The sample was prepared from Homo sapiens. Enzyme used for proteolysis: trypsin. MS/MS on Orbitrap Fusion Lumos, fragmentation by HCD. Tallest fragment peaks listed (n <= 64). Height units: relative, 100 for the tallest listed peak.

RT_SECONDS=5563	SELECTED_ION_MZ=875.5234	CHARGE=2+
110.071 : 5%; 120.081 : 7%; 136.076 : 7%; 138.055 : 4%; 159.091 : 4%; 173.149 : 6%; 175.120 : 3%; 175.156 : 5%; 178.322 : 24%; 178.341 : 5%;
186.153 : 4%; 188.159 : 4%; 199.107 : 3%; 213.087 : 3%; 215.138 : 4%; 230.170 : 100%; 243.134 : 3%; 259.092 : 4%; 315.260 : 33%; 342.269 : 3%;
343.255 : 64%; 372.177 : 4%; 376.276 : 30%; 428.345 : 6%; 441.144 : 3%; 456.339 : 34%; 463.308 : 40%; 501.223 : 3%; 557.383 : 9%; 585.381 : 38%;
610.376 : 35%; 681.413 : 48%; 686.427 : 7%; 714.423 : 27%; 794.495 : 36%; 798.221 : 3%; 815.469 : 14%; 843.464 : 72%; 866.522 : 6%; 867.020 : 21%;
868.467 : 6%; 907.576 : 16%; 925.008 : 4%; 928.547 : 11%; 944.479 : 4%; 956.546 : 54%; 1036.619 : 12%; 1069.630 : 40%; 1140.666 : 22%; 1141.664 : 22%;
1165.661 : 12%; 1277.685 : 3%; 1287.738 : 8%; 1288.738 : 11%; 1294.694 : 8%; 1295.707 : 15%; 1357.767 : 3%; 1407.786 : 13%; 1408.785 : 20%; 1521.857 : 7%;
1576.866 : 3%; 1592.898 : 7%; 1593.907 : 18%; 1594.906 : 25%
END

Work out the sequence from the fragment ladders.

Precursor at m/z 875.5234 and 2+, hence neutral mass 1749.032 Da.

y series (read from the C-terminus; start 19.018, water plus a proton):
y1 376.276: +357.258 = K(+229.16)
y2 463.308: +87.032 = S
y3 610.376: +147.068 = F
y4 681.413: +71.037 = A
y5 794.495: +113.082 = L/I
y6 907.576: +113.081 = L/I
y7 1036.619: +129.043 = E
y8 1165.661: +129.042 = E
y9 1294.694: +129.033 = E
y10 1407.786: +113.092 = L/I
How far from the last y ion to MH+? 342.25 = L/I with the terminal +229.16

The b ladder begins at 1.007 (a proton) and is read from the N-terminus:
b1 343.255: +342.248 = L/I with the terminal +229.16
b2 456.339: +113.084 = L/I
b3 585.381: +129.042 = E
b4 714.423: +129.042 = E
b5 843.464: +129.041 = E
b6 956.546: +113.082 = L/I
b7 1069.630: +113.084 = L/I
b8 1140.666: +71.036 = A
b9 1287.738: +147.072 = F
End of the b ladder to MH+ - H2O: 444.29 = a mass that would fit K(+229.16) + S

The assignment is [TMT6plex]-LLEEEIIAFSK[TMT6plex], and calculation gives its mass as 1749.033 Da. Telling L from I takes more than these masses.

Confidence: 99%
Fragment annotation:
230.17 whole tag
843.46 b5
343.26 b1
956.55 b6
681.41 y4
1069.63 b7
463.31 y2
585.38 b3
794.50 y5
610.38 y3
456.34 b2
315.26 a1
376.28 y1
714.42 b4
1141.66 b8 iso1
1140.67 b8
867.02 p-NH3 2+
1408.79 y10 iso1
907.58 y6
815.47 a5
1407.79 y10
1165.66 y8
1036.62 y7
928.55 a6
1288.74 b9 iso1
557.38 a3
1294.69 y9
1287.74 b9
686.43 a4
120.08 F immonium
428.35 a2
866.52 p-H2O 2+
372.18 int. LEE
259.09 int. EE
215.14 int. LE-CO
1277.69 y9-NH3
243.13 int. LE